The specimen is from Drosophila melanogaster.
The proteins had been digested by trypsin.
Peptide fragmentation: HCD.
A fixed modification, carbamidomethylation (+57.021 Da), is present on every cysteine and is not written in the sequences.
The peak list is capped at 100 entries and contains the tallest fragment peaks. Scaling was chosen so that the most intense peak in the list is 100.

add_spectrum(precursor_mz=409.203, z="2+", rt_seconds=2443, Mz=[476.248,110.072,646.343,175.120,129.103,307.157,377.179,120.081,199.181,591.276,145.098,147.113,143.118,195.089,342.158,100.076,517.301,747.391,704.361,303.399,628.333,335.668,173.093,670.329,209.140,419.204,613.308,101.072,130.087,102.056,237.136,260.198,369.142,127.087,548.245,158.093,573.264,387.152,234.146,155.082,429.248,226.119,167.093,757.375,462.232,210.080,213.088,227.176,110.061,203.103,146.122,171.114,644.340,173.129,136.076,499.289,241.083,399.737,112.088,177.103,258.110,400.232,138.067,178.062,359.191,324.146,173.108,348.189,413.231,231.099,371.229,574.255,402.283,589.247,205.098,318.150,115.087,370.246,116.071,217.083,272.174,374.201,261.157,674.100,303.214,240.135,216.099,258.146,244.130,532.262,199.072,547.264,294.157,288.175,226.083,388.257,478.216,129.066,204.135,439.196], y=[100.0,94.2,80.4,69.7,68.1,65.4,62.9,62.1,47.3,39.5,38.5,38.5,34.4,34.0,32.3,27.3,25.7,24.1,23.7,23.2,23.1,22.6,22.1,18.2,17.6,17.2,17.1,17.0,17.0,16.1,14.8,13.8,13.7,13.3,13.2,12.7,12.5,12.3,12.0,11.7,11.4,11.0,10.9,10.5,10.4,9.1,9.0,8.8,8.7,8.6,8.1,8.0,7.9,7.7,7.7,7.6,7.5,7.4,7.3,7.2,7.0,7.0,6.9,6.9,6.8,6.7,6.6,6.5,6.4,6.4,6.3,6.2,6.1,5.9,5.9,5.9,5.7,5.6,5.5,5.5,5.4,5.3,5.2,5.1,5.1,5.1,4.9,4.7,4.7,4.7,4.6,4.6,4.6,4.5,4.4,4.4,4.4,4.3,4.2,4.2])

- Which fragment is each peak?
  175.120 [y1 +R], 377.179 [y3 +SD], 476.248 [y4 +V], 613.308 [y5 +H], 307.157 [y5++], 670.329 [y6 +G], 335.668 [y6++], 205.098 [b2 +FG], 342.158 [b3 +H], 158.093 [y1-NH3], 324.146 [b3-H2O], 177.103 [a2], 294.157 [int. GHV], 439.196 [int. HVSD], 110.072 [immonium H], 112.088 [immonium R-NH3], 120.081 [immonium F]

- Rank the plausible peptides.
  FGHVSDR
Estimated confidence: almost certain